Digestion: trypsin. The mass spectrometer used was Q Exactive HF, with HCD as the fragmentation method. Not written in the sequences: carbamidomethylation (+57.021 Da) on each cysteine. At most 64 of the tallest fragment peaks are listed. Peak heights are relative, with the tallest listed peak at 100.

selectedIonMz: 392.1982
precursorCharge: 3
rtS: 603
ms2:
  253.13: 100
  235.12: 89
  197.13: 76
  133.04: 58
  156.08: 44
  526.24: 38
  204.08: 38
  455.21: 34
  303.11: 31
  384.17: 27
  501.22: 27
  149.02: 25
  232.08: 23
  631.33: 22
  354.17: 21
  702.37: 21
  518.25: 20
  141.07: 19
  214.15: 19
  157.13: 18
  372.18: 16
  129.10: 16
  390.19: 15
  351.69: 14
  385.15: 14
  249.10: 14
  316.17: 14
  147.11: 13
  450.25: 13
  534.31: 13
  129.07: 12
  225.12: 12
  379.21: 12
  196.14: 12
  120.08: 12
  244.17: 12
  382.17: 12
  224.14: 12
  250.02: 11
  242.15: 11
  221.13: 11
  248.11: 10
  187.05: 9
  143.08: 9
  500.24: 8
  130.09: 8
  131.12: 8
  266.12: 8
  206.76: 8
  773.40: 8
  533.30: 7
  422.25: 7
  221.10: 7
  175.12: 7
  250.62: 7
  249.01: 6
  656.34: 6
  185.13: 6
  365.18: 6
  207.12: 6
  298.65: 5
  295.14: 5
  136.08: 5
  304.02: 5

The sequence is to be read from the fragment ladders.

Precursor m/z = 392.1982, charge = 3+, neutral mass = 1173.573 Da.

Reading the y ions from the C-terminus, with water plus a proton (19.018) as the start:
y1 156.08: +137.06 = H
y2 253.13: +97.05 = P
y3 390.19: +137.06 = H
y4 518.25: +128.06 = Q
y5 631.33: +113.08 = L/I
y6 702.37: +71.04 = A
y7 773.40: +71.03 = A
From the last y ion up to MH+: 401.18 = a gap of unknown composition

Combined: <gap 401.18>AALQHPH. These steps give only the mass of each gap. Mass does not tell L from I, so L stands for either.

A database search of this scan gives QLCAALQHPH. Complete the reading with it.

- QLC[Carbamidomethyl]: calculated 401.173, observed 401.18
Total: 1173.571 Da calculated, 1173.573 Da from the precursor.

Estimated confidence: 99%
Ion assignments: 253.13 = y2 | 235.12 = y2-H2O | 133.04 = imm. C(cam) | 156.08 = y1 | 526.24 = b5-H2O | 455.21 = b4-H2O | 303.11 = internal CAA | 384.17 = b3-H2O | 501.22 = y4-NH3 | 631.33 = y5 | 702.37 = y6 | 518.25 = y4 | 214.15 = a2 | 372.18 = y3-H2O | 390.19 = y3 | 351.69 = y6 2+ | 385.15 = b3-NH3 | 316.17 = y5 2+ | 450.25 = internal ALQH | 225.12 = b2-NH3 | 379.21 = internal LQH | 224.14 = b2-H2O | 242.15 = b2 | 500.24 = y4-H2O | 773.40 = y7